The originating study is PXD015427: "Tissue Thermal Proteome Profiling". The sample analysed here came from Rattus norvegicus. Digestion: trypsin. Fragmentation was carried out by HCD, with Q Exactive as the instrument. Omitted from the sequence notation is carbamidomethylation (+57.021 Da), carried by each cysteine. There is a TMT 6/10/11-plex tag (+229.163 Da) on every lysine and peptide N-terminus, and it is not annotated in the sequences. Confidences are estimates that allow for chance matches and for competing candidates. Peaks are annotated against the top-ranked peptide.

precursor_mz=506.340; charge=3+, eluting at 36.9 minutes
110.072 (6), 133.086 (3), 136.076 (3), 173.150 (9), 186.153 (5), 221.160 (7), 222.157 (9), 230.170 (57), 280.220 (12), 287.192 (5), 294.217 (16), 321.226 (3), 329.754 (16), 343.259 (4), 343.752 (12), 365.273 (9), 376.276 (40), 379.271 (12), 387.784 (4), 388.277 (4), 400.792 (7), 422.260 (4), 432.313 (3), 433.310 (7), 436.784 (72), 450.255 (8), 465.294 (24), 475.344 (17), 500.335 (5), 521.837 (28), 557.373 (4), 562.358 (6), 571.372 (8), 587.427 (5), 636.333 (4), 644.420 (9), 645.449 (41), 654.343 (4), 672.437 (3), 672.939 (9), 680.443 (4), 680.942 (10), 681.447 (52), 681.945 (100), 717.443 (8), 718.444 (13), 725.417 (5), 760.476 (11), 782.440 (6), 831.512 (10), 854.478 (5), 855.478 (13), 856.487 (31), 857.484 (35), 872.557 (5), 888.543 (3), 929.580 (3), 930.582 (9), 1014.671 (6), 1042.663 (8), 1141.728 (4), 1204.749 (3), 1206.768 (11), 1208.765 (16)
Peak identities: 230.17 -> tag ion, 294.22 -> b1^2+, 343.75 -> b2^2+, 376.28 -> y1, 379.27 -> b3^2+, 436.78 -> b4^2+, 465.29 -> b5^2+, 475.34 -> y2, 500.34 -> p-H2O^3+, 521.84 -> b6^2+, 571.37 -> b7^2+, 587.43 -> b1, 645.45 -> y4, 760.48 -> y5, 831.51 -> y6, 872.56 -> b4, 929.58 -> b5, 930.58 -> y7, 1014.67 -> a6, 1042.66 -> b6, 1141.73 -> b7
Possible peptides:
1) KVADGLVK, probability 0.99
Modified residues: only the fixed ones; Elemental formula: C61[13C]12H128N13[15N]3O17; Calculated monoisotopic mass: 1515.9957 Da; Precursor neutral mass: 1515.998 Da; Order not shown by the fragments: none